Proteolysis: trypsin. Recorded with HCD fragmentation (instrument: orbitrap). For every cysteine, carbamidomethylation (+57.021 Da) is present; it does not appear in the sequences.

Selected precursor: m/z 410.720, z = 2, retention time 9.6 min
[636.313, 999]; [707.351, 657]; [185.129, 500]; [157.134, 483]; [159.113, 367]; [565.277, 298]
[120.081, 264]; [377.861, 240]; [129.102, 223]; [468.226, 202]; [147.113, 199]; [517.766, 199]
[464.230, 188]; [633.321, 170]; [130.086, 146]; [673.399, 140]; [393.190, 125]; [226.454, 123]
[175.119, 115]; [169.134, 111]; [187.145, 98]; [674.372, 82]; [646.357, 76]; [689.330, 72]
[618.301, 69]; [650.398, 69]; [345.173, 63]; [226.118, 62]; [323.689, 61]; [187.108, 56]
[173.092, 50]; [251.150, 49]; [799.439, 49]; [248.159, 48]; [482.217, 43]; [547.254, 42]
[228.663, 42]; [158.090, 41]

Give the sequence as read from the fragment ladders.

The neutral mass is 819.425 Da for the 2+ precursor at m/z 410.720.

y series (read from the C-terminus; start 19.018, water plus a proton):
y1 175.119: +156.101 = R
y3 393.190: +218.071 = maybe A + M(+15.99), or M + S; order not shown
y4 464.230: +71.040 = A
y5 565.277: +101.047 = T
y6 636.313: +71.036 = A
y7 707.351: +71.038 = A
The gap from the last y ion to the whole peptide (MH+) is 113.08, which corresponds to L/I

The steps fix LAATA[gap 218.071]R, where a mass stands for residues that they leave open. I and L are not distinguished.

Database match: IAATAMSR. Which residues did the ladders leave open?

218.071 = MS (calculated 218.073)
The whole peptide comes to 819.427 Da, against 819.425 measured.

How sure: 0.99
Fragment annotation:
mz,ion
175.12,y1
393.19,y3
464.23,y4
565.28,y5
636.31,y6
707.35,y7
185.13,b2
158.09,y1-NH3
618.30,y6-H2O
345.17,y7-H2O 2+
157.13,a2
173.09,AT internal